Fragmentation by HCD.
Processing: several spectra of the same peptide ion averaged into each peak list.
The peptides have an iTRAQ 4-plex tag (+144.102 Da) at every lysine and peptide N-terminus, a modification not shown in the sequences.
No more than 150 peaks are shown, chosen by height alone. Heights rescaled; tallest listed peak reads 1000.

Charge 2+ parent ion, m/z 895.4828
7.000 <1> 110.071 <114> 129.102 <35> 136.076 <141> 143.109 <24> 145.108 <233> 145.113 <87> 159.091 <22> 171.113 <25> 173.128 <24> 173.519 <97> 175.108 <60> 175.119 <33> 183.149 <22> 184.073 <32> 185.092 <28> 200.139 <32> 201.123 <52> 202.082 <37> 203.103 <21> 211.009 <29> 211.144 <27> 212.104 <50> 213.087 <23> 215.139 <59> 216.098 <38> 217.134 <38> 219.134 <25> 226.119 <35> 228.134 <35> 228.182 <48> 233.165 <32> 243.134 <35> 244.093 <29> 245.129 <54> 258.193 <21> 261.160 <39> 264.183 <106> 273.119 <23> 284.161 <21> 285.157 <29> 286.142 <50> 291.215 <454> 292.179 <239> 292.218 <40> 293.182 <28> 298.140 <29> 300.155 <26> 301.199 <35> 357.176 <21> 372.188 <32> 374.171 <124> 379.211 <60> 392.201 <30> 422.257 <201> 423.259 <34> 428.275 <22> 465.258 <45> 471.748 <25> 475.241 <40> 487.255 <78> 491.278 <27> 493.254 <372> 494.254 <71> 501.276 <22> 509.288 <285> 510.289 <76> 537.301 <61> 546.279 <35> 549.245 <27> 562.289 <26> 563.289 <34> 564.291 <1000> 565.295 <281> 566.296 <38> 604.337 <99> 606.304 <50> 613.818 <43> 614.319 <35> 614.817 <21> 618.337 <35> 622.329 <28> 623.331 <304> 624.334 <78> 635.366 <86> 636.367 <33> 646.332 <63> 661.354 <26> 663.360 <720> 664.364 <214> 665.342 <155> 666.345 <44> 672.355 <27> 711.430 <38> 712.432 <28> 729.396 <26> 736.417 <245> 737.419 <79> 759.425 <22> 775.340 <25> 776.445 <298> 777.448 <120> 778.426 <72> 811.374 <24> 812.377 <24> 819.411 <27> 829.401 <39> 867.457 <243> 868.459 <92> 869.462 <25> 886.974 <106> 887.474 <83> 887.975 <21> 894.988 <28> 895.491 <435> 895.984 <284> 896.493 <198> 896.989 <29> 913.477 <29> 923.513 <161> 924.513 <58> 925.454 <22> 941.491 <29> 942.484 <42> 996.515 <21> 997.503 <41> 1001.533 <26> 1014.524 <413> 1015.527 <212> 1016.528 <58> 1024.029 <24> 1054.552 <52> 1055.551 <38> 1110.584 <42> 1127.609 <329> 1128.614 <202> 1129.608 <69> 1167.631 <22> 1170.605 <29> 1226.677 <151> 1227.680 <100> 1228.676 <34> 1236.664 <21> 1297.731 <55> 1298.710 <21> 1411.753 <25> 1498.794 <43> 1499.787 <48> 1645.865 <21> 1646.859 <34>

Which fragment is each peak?
y1+ +K 291.215
y2+ +M 422.257
y3+ +S 509.288
y4+ +N 623.331
y5+ +L 736.417
y6+ +M 867.457
y7+ +F 1014.524
y8+ +I 1127.609
y9+ +V 1226.677
y11+ +NA 1411.753
y12+ +S 1498.794
b1+ +F 292.179
b2+ +S 379.211
b3+ +N 493.254
b4+ +A 564.291
b5+ +V 663.360
b6+ +I 776.445
b7+ +F 923.513
b8+ +M 1054.552
b9+ +L 1167.631
y3-H2O+ 491.278
y4-NH3+ 606.304
y7-H2O+ 996.515
y7-NH3+ 997.503
y8-NH3+ 1110.584
b3-H2O+ 475.241
b4-H2O+ 546.279
b5-NH3+ 646.332
a1+ 264.183
a3+ 465.258
a5+ 635.366
precursor-NH3++ 886.974
precursor++ 895.491
internal AV 171.113
internal SN-H2O 184.073
internal LN-CO 200.139
internal SN 202.082
internal ML-CO 217.134
internal LN 228.134
internal IF-CO 233.165
internal ML 245.129
internal IF 261.160
internal SNA 273.119
internal NAV 285.157
internal SNAV 372.188
internal IFM 392.201
tag ion 145.108
y1+ isotope 292.218
b1+ isotope 293.182
y2+ isotope 423.259
b3+ isotope 494.254
y3+ isotope 510.289
b4+ isotope 565.295
b4+ 2nd isotope 566.296
y4+ isotope 624.334
a5+ isotope 636.367
b5+ isotope 664.364
y5+ isotope 737.419
b6+ isotope 777.448
y6+ isotope 868.459
y6+ 2nd isotope 869.462
precursor-NH3++ isotope 887.474
precursor-NH3++ 2nd isotope 887.975
precursor++ isotope 895.984
precursor++ 2nd isotope 896.493
precursor++ 3rd isotope 896.989
b7+ isotope 924.513
y7+ isotope 1015.527
y7+ 2nd isotope 1016.528
b8+ isotope 1055.551
y8+ isotope 1128.614
y8+ 2nd isotope 1129.608
y9+ isotope 1227.680
y9+ 2nd isotope 1228.676
y12+ isotope 1499.787

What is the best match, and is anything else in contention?
FSNAVIFMLNSMK [confident]

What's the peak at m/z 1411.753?
The identity of the m/z 1411.753 peak is y11+: the last 11 residues (NAVIFMLNSMK), charge 1+.

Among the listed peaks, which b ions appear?
b1, b2, b3, b4, b5, b6, b7, b8 and b9.

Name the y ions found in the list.
y1, y2, y3, y4, y5, y6, y7, y8, y9, y11 and y12.